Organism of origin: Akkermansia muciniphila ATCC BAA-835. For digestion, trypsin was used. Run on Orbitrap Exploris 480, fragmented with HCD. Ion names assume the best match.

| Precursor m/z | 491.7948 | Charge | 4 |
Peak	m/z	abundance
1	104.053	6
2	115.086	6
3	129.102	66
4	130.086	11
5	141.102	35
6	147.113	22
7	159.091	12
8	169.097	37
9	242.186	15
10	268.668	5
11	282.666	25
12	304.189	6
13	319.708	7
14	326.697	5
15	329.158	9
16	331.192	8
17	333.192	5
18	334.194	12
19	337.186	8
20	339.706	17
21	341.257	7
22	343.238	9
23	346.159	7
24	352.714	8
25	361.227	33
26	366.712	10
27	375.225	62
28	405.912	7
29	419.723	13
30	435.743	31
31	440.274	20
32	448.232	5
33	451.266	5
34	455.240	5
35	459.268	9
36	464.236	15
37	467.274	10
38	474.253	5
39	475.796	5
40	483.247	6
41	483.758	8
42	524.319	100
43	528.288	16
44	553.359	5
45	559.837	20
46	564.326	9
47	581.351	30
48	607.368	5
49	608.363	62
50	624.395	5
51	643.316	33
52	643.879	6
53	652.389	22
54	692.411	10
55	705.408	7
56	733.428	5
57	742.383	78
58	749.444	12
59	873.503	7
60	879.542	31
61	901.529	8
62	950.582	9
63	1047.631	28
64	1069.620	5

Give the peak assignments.
m/z 147.113: y1
m/z 343.238: y3
m/z 879.542: y8
m/z 440.274: y8^2+
m/z 950.582: y9
m/z 475.796: y9^2+
m/z 1047.631: y10
m/z 524.319: y10^2+
m/z 559.837: y11^2+
m/z 608.363: y12^2+
m/z 405.912: y12^3+
m/z 643.879: y13^2+
m/z 692.411: y14^2+
m/z 581.351: b5
m/z 339.706: b6^2+
m/z 749.444: b7
m/z 375.225: b7^2+
m/z 459.268: b9^2+
m/z 129.102: y1-18
m/z 130.086: y1-17
m/z 467.274: y9-17^2+
m/z 564.326: b5-17
m/z 282.666: b5-17^2+
m/z 331.192: b6-17^2+
m/z 366.712: b7-17^2+
m/z 553.359: a5
m/z 141.102: AP-28 internal
m/z 169.097: AP internal
m/z 337.186: PAPA internal

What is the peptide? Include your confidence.
KRAPQPAPAPAPSRPVPVK
How sure: confident
Alternative assignments: none
Probably mixed in: LKVDGQAPR (2+, m/z 492.29): b2 242.186, b3 341.257, y5 528.288, y6 643.316, y7 742.383